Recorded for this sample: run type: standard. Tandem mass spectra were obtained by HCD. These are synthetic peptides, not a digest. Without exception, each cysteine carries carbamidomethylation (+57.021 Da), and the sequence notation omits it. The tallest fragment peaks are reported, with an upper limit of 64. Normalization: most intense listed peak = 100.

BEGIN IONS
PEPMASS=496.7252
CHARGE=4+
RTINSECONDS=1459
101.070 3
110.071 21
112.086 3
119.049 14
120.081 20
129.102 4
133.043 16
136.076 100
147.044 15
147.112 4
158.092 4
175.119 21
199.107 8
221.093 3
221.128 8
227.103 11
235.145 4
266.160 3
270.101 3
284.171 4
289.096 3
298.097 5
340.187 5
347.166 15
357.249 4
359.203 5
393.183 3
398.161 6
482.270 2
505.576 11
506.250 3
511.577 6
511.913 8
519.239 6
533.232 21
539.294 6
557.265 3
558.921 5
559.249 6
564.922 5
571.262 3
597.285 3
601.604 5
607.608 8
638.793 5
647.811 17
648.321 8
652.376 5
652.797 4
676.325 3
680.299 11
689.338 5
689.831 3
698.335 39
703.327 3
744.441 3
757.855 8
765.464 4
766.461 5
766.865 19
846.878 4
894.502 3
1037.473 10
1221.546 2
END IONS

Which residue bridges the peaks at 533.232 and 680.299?
The distance between the peaks is 147.067, which fits the residue mass of phenylalanine (F), 147.068.

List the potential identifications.
YGACHTTRPPYFGEGDR
Match probability: 0.99

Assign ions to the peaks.
y1 (175.119); y3 (347.166); y5 (533.232); y6 (680.299); y9 (1037.473); y9²⁺ (519.239); y10²⁺ (597.285); y11²⁺ (647.811); y12²⁺ (698.335); y13²⁺ (766.865); y13³⁺ (511.577); y14²⁺ (846.878); y14³⁺ (564.922); y16³⁺ (607.608); b2 (221.093); b10²⁺ (571.262); b11²⁺ (652.797); y1-NH3 (158.092); y12-H2O²⁺ (689.338); y12-NH3²⁺ (689.831); y13-H2O²⁺ (757.855); int CH-CO (270.101); int GAC (289.096); int CH (298.097); int TTR (359.203); imm H (110.071); imm R-NH3 (112.086); imm F (120.081); imm C(cam) (133.043); imm Y (136.076); y13³⁺ iso1 (511.913)

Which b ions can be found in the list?
b2, b10 and b11.

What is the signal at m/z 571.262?
What appears at m/z 571.262 is b10²⁺, namely the first 10 residues (YGACHTTRPP), charge 2+.

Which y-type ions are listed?
y1, y3, y5, y6, y9, y10, y11, y12, y13, y14 and y16.

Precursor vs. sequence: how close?
The m/z should be 496.7246 in theory, so the error is +1.2 ppm.